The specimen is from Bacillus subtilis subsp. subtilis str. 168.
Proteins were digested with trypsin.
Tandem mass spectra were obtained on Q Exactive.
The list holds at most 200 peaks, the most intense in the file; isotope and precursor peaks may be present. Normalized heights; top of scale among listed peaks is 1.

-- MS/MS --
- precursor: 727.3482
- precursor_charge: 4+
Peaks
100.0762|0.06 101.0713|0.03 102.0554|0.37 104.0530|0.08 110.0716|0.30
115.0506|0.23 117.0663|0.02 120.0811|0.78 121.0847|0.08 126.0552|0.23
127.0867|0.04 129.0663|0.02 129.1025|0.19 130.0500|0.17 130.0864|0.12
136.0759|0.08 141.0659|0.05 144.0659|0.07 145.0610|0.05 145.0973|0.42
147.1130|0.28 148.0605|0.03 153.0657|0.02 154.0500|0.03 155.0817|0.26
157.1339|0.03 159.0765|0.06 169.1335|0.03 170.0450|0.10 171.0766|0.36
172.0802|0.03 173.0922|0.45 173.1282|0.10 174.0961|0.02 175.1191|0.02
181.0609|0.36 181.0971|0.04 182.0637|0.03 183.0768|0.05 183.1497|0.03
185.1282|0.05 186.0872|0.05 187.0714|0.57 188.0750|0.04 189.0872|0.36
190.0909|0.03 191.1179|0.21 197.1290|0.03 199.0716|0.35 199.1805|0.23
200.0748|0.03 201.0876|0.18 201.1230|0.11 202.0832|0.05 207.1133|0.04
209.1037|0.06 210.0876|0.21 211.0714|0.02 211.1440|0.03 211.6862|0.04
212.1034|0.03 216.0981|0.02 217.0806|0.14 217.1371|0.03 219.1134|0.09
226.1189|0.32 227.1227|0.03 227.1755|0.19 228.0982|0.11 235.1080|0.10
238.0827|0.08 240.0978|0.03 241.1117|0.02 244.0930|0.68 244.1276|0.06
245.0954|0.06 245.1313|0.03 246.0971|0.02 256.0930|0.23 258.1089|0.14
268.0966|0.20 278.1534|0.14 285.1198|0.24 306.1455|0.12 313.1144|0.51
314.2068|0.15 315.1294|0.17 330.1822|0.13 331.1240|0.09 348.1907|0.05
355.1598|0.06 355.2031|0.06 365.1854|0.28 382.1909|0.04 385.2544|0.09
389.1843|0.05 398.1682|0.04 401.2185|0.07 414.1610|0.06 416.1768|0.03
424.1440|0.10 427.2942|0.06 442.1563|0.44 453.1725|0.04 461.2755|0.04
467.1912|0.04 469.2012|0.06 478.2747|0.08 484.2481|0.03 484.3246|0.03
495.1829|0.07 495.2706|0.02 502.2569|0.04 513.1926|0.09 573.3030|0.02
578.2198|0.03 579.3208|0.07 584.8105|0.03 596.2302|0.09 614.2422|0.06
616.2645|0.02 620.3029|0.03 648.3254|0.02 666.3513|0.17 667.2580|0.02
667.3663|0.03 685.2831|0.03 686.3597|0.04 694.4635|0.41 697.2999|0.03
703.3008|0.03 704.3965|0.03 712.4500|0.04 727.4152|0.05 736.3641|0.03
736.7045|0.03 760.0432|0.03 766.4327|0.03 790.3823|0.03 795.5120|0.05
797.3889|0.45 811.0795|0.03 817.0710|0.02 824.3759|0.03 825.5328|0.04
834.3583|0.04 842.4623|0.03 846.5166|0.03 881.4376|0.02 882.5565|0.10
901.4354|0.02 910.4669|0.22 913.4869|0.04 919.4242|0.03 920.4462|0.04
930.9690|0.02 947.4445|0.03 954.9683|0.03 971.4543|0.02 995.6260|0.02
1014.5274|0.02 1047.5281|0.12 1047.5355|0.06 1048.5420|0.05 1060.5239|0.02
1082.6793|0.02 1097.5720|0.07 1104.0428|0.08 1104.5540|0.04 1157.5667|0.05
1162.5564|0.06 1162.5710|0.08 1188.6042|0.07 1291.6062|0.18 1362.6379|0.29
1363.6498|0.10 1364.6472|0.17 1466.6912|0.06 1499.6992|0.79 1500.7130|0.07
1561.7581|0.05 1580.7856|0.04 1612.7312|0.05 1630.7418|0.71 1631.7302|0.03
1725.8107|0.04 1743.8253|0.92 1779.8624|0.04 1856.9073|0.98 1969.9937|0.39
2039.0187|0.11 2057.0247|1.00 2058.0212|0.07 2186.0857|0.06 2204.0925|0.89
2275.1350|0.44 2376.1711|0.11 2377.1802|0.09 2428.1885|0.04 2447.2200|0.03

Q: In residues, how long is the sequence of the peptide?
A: The peptide has 27 residues.

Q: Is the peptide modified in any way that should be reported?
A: Modifications to report: none.

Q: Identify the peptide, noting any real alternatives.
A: {"ESGGEATAFSLLLMHAEDHLMSTLSMK": 0.99}

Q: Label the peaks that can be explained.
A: 102.0554 [a1]; 104.0530 [imm M]; 110.0716 [imm H]; 115.0506 [int GG]; 117.0663 [int SG-CO]; 120.0811 [imm F]; 121.0847 [imm F isotope]; 129.1025 [y1-H2O]; 130.0864 [y1-NH3]; 145.0610 [int SG]; 145.0973 [int AT-CO]; 147.1130 [y1]; 155.0817 [int AT-H2O]; 159.0765 [int GE-CO]; 173.0922 [int AT]; 173.1282 [int SL-CO]; 174.0961 [int AT isotope]; 183.0768 [int EA-H2O]; 187.0714 [int GE]; 188.0750 [int GE isotope]; 189.0872 [a2]; 190.0909 [a2 isotope]; 191.1179 [int AF-CO]; 199.0716 [b2-H2O]; 199.1805 [int LL-CO]; 200.0748 [b2-H2O isotope]; 201.0876 [int EA]; 201.1230 [int SL]; 202.0832 [int SGG]; 207.1133 [int FS-CO]; 209.1037 [int HA]; 217.0806 [b2]; 217.1371 [int LM-CO]; 219.1134 [int AF]; 226.1189 [int ATA-H2O]; 227.1227 [int ATA-H2O isotope]; 227.1755 [int LL]; 235.1080 [int FS]; 240.0978 [int GEA-H2O]; 244.0930 [int GGE]; 244.1276 [int ATA]; 245.0954 [int GGE isotope]; 245.1313 [int LM]; 246.0971 [int GGE 2nd isotope]; 256.0930 [b3-H2O]; 258.1089 [int GEA]; 278.1534 [y2]; 306.1455 [int AFS]; 313.1144 [b4-H2O]; 314.2068 [int SLL]; 315.1294 [int GGEA]; 330.1822 [int FSL-H2O]; 331.1240 [b4]; 348.1907 [int FSL]; 365.1854 [y3]; 382.1909 [int LMH]; 427.2942 [int SLLL]; 442.1563 [b5-H2O]; 453.1725 [int HAED]; 461.2755 [int FSLL]; 478.2747 [y4]; 513.1926 [b6-H2O]; 579.3208 [y5]; 614.2422 [b7-H2O]; 666.3513 [y6]; 685.2831 [b8-H2O]; 797.3889 [y7]; 910.4669 [y8]; 920.4462 [y16-NH3(2+)]; 1047.5355 [y9]; 1048.5420 [y9 isotope]; 1162.5564 [y10]; 1188.6042 [y21(2+)]; 1291.6062 [y11]; 1362.6379 [y12]; 1363.6498 [y12 isotope]; 1499.6992 [y13]; 1500.7130 [y13 isotope]; 1612.7312 [y14-H2O]; 1630.7418 [y14]; 1725.8107 [y15-H2O]; 1743.8253 [y15]; 1856.9073 [y16]; 1969.9937 [y17]; 2039.0187 [y18-H2O]; 2057.0247 [y18]; 2058.0212 [y18 isotope]; 2186.0857 [y19-H2O]; 2204.0925 [y19]; 2275.1350 [y20]; 2376.1711 [y21]; 2377.1802 [y21 isotope]; 2447.2200 [y22]